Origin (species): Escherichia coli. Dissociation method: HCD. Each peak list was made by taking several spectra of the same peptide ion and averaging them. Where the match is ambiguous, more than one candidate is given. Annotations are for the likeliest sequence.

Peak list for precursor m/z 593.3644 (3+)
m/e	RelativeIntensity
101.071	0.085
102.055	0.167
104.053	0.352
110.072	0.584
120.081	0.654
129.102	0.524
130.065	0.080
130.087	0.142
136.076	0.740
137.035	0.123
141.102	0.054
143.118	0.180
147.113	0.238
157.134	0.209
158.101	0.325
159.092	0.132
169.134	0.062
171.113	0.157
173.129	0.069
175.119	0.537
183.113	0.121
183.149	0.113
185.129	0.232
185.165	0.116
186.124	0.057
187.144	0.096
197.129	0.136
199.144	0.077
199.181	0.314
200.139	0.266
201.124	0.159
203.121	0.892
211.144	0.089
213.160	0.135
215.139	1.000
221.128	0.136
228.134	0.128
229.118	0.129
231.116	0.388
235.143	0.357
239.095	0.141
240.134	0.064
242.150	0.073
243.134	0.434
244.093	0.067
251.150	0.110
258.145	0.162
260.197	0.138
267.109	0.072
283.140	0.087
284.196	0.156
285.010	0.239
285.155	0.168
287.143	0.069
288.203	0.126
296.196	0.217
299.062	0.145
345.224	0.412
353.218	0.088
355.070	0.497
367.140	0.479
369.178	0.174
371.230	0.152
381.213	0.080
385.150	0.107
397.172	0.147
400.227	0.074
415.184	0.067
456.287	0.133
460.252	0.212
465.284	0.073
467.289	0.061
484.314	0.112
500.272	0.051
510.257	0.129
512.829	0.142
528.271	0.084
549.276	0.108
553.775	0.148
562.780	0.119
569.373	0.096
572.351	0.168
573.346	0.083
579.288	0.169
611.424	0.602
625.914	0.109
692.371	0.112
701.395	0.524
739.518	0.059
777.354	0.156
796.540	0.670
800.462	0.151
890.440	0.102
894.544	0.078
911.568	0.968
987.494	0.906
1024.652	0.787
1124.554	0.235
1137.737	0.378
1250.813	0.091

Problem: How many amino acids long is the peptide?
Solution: Length: 16 residues.

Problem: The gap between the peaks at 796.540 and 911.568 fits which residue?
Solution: The residue mass of asparagine (N) with deamidation is 115.027, which matches the gap of 115.028.

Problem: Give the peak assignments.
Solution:
mz,ion
175.12,y1
288.20,y2
611.42,y5
739.52,y6
796.54,y7
911.57,y8
456.29,y8^2
1024.65,y9
512.83,y9^2
1137.74,y10
569.37,y10^2
1250.81,y11
625.91,y11^2
243.13,b2
415.18,b4
528.27,b5
894.54,y8-NH3
397.17,b4-H2O
510.26,b5-H2O
215.14,a2
500.27,a5
284.20,int. GLL
102.06,E immonium

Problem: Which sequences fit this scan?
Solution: IEN(deam)GLLLLN(deam)GKPLLIR
Match probability: 99%